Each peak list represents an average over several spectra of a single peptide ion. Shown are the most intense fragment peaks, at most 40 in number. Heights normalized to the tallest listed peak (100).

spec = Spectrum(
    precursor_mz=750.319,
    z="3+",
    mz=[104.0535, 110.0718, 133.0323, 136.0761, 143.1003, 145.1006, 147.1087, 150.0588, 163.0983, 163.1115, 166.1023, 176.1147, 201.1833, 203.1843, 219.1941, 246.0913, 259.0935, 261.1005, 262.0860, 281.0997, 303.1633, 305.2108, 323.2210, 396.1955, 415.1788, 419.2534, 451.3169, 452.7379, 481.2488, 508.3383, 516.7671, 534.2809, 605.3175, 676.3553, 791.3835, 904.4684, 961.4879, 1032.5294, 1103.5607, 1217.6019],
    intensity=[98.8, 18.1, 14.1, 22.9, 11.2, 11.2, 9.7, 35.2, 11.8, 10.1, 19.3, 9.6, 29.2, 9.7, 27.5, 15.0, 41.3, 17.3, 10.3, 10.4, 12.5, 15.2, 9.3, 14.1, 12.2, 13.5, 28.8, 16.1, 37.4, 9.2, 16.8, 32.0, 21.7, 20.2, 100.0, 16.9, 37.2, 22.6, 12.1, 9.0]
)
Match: [iTRAQ8plex]-NDAADLGAAGGMGGMGGM[Oxidation]GGMM
Match confidence: long shot
Close rivals: [iTRAQ8plex]-NDAADLGAAGGM[Oxidation]GGMGGMGGMM (long shot); [iTRAQ8plex]-NDAADLGAAGGMGGM[Oxidation]GGMGGMM (long shot)
The fragments leave the site open.
Protein's organism: Escherichia coli
Marked peaks (top candidate): 104.0535 -> M immonium; 150.0588 -> y1; 246.0913 -> int. GGM; 262.0860 -> int. GGM[Oxidation]; 281.0997 -> y2; 305.2108 -> intact tag; 419.2534 -> b1; 534.2809 -> b2; 605.3175 -> b3; 676.3553 -> b4; 791.3835 -> b5; 904.4684 -> b6; 961.4879 -> b7; 1032.5294 -> b8; 1103.5607 -> b9; 1217.6019 -> b11

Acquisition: organism=Escherichia coli. MS2 fragmentation method: HCD.